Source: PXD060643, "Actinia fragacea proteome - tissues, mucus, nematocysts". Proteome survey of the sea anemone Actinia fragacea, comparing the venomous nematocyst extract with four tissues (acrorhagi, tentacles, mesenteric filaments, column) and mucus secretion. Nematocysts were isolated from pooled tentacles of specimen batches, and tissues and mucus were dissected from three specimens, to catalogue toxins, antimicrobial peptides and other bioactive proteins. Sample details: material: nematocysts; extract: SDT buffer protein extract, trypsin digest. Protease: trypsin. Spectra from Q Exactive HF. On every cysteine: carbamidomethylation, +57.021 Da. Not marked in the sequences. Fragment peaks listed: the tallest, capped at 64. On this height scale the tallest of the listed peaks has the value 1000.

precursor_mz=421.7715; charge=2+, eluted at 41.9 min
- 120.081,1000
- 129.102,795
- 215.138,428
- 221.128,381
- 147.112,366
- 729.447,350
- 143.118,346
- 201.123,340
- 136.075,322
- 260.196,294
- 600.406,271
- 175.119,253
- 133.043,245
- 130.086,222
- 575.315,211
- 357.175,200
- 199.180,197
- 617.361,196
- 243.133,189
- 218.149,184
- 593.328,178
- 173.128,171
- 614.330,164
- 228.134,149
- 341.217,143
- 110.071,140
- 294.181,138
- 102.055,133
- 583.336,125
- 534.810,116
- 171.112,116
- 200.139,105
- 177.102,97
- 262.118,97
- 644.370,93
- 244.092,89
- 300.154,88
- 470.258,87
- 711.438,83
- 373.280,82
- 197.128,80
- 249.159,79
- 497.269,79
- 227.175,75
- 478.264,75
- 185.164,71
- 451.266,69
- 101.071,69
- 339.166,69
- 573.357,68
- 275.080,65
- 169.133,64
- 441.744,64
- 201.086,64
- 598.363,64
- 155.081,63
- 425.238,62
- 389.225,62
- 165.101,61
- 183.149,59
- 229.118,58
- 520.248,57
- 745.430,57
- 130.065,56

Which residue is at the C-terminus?
That is lysine (K).

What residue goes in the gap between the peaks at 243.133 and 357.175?
The gap equals 114.042 and corresponds to asparagine (N), which has a residue mass of 114.043.

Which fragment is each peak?
147.112 y1; 260.196 y2; 373.280 y3; 600.406 y5; 729.447 y6; 243.133 b2; 357.175 b3; 470.258 b4; 129.102 y1-H2O; 130.086 y1-NH3; 711.438 y6-H2O; 339.166 b3-H2O; 215.138 a2; 341.217 internal-NLI; 102.055 E immonium

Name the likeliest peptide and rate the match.
LENLILK, very strong, 98%

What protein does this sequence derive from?
Vacuolar protein sorting-associated protein 13A-like (LOC116294988, A0A6P8HSY8, Actinia tenebrosa), residues 38 to 44 (not unique: other genes encoding it, 1).

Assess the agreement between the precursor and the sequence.
The theoretical value, m/z 421.7709, yields a relative error of +1.4 ppm.

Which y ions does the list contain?
y1, y2, y3, y5 and y6.